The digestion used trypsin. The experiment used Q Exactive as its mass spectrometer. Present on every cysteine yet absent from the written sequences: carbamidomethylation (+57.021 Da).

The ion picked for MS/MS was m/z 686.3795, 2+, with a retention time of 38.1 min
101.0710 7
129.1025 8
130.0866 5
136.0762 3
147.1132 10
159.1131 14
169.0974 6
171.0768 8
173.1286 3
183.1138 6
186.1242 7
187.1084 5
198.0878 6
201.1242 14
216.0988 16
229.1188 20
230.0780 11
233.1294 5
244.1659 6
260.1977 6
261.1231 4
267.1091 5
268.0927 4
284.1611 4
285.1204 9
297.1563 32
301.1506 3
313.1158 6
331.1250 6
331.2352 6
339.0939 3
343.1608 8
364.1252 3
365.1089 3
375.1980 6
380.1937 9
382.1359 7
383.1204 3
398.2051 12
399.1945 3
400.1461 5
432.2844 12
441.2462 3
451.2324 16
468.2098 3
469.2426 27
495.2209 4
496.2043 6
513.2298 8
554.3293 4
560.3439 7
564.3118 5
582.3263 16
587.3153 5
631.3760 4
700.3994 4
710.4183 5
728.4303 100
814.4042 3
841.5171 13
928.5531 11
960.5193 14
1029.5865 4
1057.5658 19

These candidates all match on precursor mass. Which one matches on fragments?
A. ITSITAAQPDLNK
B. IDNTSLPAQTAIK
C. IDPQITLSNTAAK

Option B. Matched b and y ions: 1 for A, 12 for B and 2 for C.

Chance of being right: 0.99
Labelled peaks: 101.0710 Imm-Q, 129.1025 y(1)-18, 130.0866 y(1)-17, 147.1132 y(1), 201.1242 a(2), 229.1188 b(2), 260.1977 y(2), 297.1563 PAQ internal, 301.1506 AQT internal, 313.1158 DNT-18 internal, 331.1250 DNT internal, 331.2352 y(3), 343.1608 b(3), 398.2051 PAQT internal, 432.2844 y(4), 469.2426 PAQTA internal, 513.2298 b(5)-18, 560.3439 y(5), 582.3263 PAQTAI internal, 631.3760 y(6), 710.4183 y(7)-18, 728.4303 y(7), 841.5171 y(8), 928.5531 y(9), 1029.5865 y(10)
Further peaks fit a co-eluting peptide: SVEPPYISQQPK (2+), giving 187.1084 b(2), 244.1659 y(2), 587.3153 y(5), 700.3994 y(6), 960.5193 y(8), 1057.5658 y(9)